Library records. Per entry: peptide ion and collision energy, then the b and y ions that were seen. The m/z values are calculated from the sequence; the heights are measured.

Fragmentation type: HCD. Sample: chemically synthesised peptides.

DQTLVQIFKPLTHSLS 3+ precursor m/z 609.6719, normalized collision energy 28
106.050 [1%] y1
110.071 [2%] imm(H)
219.134 [2%] y2
244.093 [61%] b2
306.166 [1%] y3
345.140 [13%] b3
377.708 [4%] y7 2+
441.756 [3%] y8 2+
443.225 [5%] y4
458.225 [2%] b4
515.290 [4%] y9 2+
544.273 [3%] y5
557.293 [4%] b5
571.832 [8%] y10 2+
635.861 [22%] y11 2+
657.357 [1%] y6
685.396 [45%] y12 2+
741.938 [36%] y13 2+
754.409 [21%] y7
761.425 [1%] b13 2+
792.461 [100%] y14 2+
798.436 [1%] b7
804.941 [1%] b14 2+
861.483 [2%] b15 2+
882.504 [5%] y8
945.504 [1%] b8
1029.573 [8%] y9
1142.657 [4%] y10
1270.715 [2%] y11
1369.784 [1%] y12

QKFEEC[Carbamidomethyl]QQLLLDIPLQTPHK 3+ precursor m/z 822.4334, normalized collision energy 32
147.113 [3%] y1
191.116 [1%] y3 2+
257.161 [3%] b2
284.172 [8%] y2
381.224 [39%] y3
404.229 [3%] b3
410.737 [20%] y7 2+
411.676 [1%] b6 2+
467.279 [4%] y8 2+
475.705 [6%] b7 2+
482.272 [9%] y4
533.272 [4%] b4
539.735 [18%] b8 2+
596.277 [13%] b9 2+
610.331 [10%] y5
652.819 [4%] b10 2+
662.314 [4%] b5
723.415 [7%] y6
766.874 [3%] b12 2+
820.468 [100%] y7
823.416 [15%] b13 2+
933.552 [15%] y8
950.404 [5%] b7
1048.579 [25%] y9
1078.462 [7%] b8
1161.663 [17%] y10
1191.546 [7%] b9
1274.747 [7%] y11
1304.630 [3%] b10
1387.831 [3%] y12
1532.741 [4%] b12

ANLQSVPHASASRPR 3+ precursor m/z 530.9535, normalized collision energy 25
175.119 [1%] y1
186.087 [31%] b2
299.171 [15%] b3
427.230 [3%] b4
441.239 [2%] y8 2+
489.765 [45%] y9 2+
514.262 [1%] b5
539.299 [16%] y10 2+
582.815 [100%] y11 2+
613.330 [1%] b6
646.845 [79%] y12 2+
673.374 [1%] y6
703.387 [54%] y13 2+
760.408 [2%] y14 2+

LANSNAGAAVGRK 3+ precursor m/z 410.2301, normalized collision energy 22
147.113 [1%] y1
185.128 [19%] b2
265.674 [1%] y5 2+
299.171 [1%] b3
301.193 [1%] y6 2+
329.703 [1%] y7 2+
360.235 [2%] y3
365.222 [1%] y8 2+
422.243 [4%] y9 2+
459.304 [3%] y4
465.759 [13%] y10 2+
522.781 [100%] y11 2+
530.341 [3%] y5
558.299 [58%] y12 2+
658.399 [3%] y7
729.437 [2%] y8
843.480 [1%] y9

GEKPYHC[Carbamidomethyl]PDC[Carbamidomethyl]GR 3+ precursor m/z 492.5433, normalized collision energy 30
187.071 [12%] b2
302.629 [15%] y5 2+
356.674 [17%] b6 2+
382.644 [19%] y6 2+
392.171 [20%] y3
436.690 [29%] b7 2+
451.174 [38%] y7 2+
532.705 [17%] y8 2+
581.232 [100%] y9 2+
604.251 [95%] y5
645.279 [60%] y10 2+
712.341 [28%] b6
764.281 [33%] y6

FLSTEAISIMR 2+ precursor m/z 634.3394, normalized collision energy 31
175.119 [7%] y1
261.160 [23%] b2
306.159 [7%] y2
348.192 [4%] b3
419.243 [6%] y3
506.276 [18%] y4
578.282 [1%] b5
619.360 [13%] y5
649.319 [1%] b6
690.397 [23%] y6
819.439 [18%] y7
920.487 [20%] y8
1007.519 [100%] y9
1120.603 [6%] y10

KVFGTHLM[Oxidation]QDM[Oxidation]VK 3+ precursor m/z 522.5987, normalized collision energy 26
147.113 [7%] y1
228.171 [5%] b2
246.181 [1%] y2
335.687 [6%] b6 2+
392.229 [3%] b7 2+
393.217 [4%] y3
448.714 [7%] y7 2+
465.747 [1%] b8 2+
508.244 [2%] y4
567.768 [2%] y9 2+
587.290 [8%] b10 2+
596.278 [11%] y10 2+
636.302 [3%] y5
660.807 [10%] b11 2+
669.813 [100%] y11 2+
710.342 [5%] b12 2+
719.347 [70%] y12 2+
783.338 [8%] y6
896.422 [4%] y7
1033.480 [1%] y8

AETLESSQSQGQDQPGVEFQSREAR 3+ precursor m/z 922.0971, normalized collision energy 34
175.119 [17%] y1
201.087 [58%] b2
246.156 [28%] y2
302.135 [53%] b3
309.670 [3%] y5 2+
373.699 [3%] y6 2+
375.199 [5%] y3
415.219 [8%] b4
447.233 [5%] y7 2+
511.754 [9%] y8 2+
544.261 [4%] b5
561.289 [2%] y9 2+
589.799 [6%] y10 2+
618.332 [2%] y5
631.293 [2%] b6
638.326 [47%] y11 2+
702.355 [100%] y12 2+
759.868 [11%] y13 2+
823.898 [6%] y14 2+
852.408 [34%] y15 2+
893.459 [6%] y7
916.438 [13%] y16 2+
959.954 [48%] y17 2+
1022.501 [2%] y8
1023.983 [14%] y18 2+
1067.499 [32%] y19 2+
1111.015 [59%] y20 2+
1175.536 [41%] y21 2+
1232.078 [11%] y22 2+
1275.644 [6%] y11
1282.602 [10%] y23 2+
1403.703 [9%] y12

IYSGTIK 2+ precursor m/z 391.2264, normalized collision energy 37
147.113 [86%] y1
260.197 [69%] y2
277.155 [8%] b2
361.245 [18%] y3
418.266 [31%] y4
505.298 [100%] y5
522.256 [3%] b5
668.361 [52%] y6

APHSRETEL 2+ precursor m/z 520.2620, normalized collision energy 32
132.102 [5%] y1
169.097 [9%] b2
261.145 [1%] y2
306.156 [7%] b3
339.670 [1%] b6 2+
367.688 [1%] y6 2+
390.193 [2%] b7 2+
393.188 [1%] b4
436.217 [100%] y7 2+
454.715 [8%] b8 2+
484.743 [44%] y8 2+
549.289 [1%] b5
647.336 [5%] y5
678.332 [1%] b6
734.368 [44%] y6
779.379 [2%] b7
871.427 [43%] y7
908.422 [4%] b8
968.480 [4%] y8

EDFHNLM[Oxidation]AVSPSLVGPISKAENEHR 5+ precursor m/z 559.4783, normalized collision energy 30
175.119 [10%] y1
312.178 [9%] y2
394.207 [19%] y10 3+
413.214 [11%] y11 3+
442.223 [7%] y7 2+
446.237 [2%] y12 3+
452.187 [6%] b7 2+
485.739 [20%] y8 2+
487.705 [8%] b8 2+
537.240 [3%] b9 2+
542.281 [18%] y9 2+
545.293 [12%] y15 3+
555.263 [4%] y4
574.304 [4%] y16 3+
580.756 [11%] b10 2+
590.807 [45%] y10 2+
619.318 [100%] y11 2+
668.852 [34%] y12 2+
672.798 [3%] b12 2+
684.306 [7%] y5
725.394 [10%] y13 2+
755.343 [12%] y6
756.331 [9%] b6
768.910 [12%] y14 2+
883.438 [6%] y7
903.367 [3%] b7
970.470 [14%] y8
974.404 [7%] b8
1073.472 [13%] b9
1160.504 [5%] b10

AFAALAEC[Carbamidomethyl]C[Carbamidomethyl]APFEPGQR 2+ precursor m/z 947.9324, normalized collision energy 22
175.119 [5%] y1
219.113 [2%] b2
290.150 [7%] b3
303.178 [1%] y2
360.199 [2%] y3
361.187 [14%] b4
457.252 [100%] y4
474.271 [16%] b5
545.308 [14%] b6
586.294 [12%] y5
611.261 [1%] y10 2+
674.351 [11%] b7
675.782 [1%] y11 2+
711.300 [1%] y12 2+
733.363 [2%] y6
767.842 [5%] y13 2+
803.361 [5%] y14 2+
830.416 [65%] y7
834.381 [7%] b8
838.880 [4%] y15 2+
901.453 [15%] y8
912.414 [1%] y16 2+
994.412 [9%] b9
1061.483 [12%] y9
1065.449 [27%] b10
1162.502 [1%] b11
1221.514 [18%] y10
1309.570 [4%] b12
1350.557 [19%] y11
1421.594 [22%] y12
1438.613 [26%] b13
1534.678 [5%] y13
1535.666 [3%] b14
1592.687 [1%] b15
1605.715 [1%] y14
1676.752 [1%] y15
1720.746 [1%] b16